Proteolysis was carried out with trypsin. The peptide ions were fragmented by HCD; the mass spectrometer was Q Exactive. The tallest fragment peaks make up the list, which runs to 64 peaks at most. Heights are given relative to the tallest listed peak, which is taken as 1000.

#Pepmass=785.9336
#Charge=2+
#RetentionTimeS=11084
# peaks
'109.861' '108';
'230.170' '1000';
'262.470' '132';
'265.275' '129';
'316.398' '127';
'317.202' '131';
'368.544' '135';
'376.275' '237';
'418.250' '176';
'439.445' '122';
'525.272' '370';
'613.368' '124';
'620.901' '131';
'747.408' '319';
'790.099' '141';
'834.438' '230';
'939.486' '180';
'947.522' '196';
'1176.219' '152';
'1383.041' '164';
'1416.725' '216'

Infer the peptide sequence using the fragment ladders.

The precursor, m/z 785.9336 with charge state 2+, has neutral mass 1569.853 Da.

y ladder as read from the C-terminus, with water plus a proton (19.018) as the base:
y1 376.275: +357.257 = K(+229.16)
y2 525.272: +148.997 = C(+45.99)
y 939.486: +414.214 = a gap, left open
The whole peptide (MH+) lies 631.37 above the last y ion, matching a gap, left open

b series, read from the N-terminus, starting from a proton (1.007):
b1 317.202: +316.195 = S with the terminal +229.16
b2 418.250: +101.048 = T
b 747.408: +329.158 = a gap, left open
b 834.438: +87.030 = S
b 947.522: +113.084 = L/I
Taking water and the last b ion from MH+ leaves 605.33 = a gap, left open

Between the cleavages of b 418.250 and y 939.486, by the precursor mass: 214.13 = a gap consistent with L/I + T
Between the cleavages of b 747.408 and y 939.486, by the precursor mass: 115.03 = D
Between the cleavages of b 947.522 and y 525.272, by the precursor mass: 99.07 = V

From these steps alone: (tmt)-ST<214.13>DSLVC(mmts)K(tmt). L is written for L/I.

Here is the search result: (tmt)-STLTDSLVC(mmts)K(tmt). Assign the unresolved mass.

- LT: calculated 214.132, observed 214.13
Peptide mass: 1569.851 Da (calculated).

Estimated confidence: high, 99%
Annotation: 230.170 -> whole tag, 317.202 -> b1, 376.275 -> y1, 418.250 -> b2, 525.272 -> y2, 747.408 -> b5, 834.438 -> b6, 939.486 -> y6, 947.522 -> b7